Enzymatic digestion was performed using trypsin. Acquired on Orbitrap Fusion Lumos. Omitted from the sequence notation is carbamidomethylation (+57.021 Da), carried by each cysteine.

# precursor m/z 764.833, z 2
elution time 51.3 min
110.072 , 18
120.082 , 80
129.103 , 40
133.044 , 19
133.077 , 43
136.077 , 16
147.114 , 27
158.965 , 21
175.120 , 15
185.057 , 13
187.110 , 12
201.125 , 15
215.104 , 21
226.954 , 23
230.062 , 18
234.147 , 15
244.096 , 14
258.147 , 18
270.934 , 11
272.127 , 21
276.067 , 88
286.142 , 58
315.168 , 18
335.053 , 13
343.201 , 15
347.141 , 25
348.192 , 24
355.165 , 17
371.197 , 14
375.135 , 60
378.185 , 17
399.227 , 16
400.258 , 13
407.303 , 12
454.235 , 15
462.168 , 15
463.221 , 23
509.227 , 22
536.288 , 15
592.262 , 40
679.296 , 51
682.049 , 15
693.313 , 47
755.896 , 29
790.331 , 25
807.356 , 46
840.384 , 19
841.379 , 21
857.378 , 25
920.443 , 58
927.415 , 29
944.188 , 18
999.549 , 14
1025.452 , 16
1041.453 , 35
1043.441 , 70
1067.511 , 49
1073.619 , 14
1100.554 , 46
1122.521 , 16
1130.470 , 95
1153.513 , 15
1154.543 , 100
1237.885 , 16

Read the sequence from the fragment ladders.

For the precursor at m/z 764.833 in charge state 2+, the neutral mass is 1527.651 Da.

Stepping through the y ions from the C-terminus, beginning from water plus a proton (19.018):
y1 147.114: +128.096 = K
y? 348.192: +201.078 = a gap, perhaps N + S
y? 463.221: +115.029 = D
y? 592.262: +129.041 = E
y? 679.296: +87.034 = S
y? 807.356: +128.060 = Q
y? 920.443: +113.087 = L/I
y? 1067.511: +147.068 = F
y? 1154.543: +87.032 = S
Step from the final y ion to the whole peptide (MH+): 374.12 = an open gap

The b ladder begins at 1.007 (a proton) and is read from the N-terminus:
b2 276.067: +275.060 = a gap, perhaps C(+57.02) + D
b3 375.135: +99.068 = V
b4 462.168: +87.033 = S

From these steps alone: [275.060]VSFLQSED[201.078]K. Any L could be I.

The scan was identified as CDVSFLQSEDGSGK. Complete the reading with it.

The gap of 275.060 is C(cam)D, calculated 275.058.
The gap of 201.078 is GSG, calculated 201.075.
Its calculated mass is 1527.651 Da, and the precursor gives 1527.651.

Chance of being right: 99%
Assigned peaks:
ion	m/z
y11+	1154.543
b2+	276.067
immonium F	120.082
b3+	375.135
y9+	920.443
y7+	679.296
y10+	1067.511
y8+	807.356
y6+	592.262
y1-H2O+	129.103
y1+	147.114
a3+	347.141
y8-NH3+	790.331
y4+	348.192
y5+	463.221
int(DV)	215.104
a1+	133.044
b4+	462.168
y2-NH3+	187.110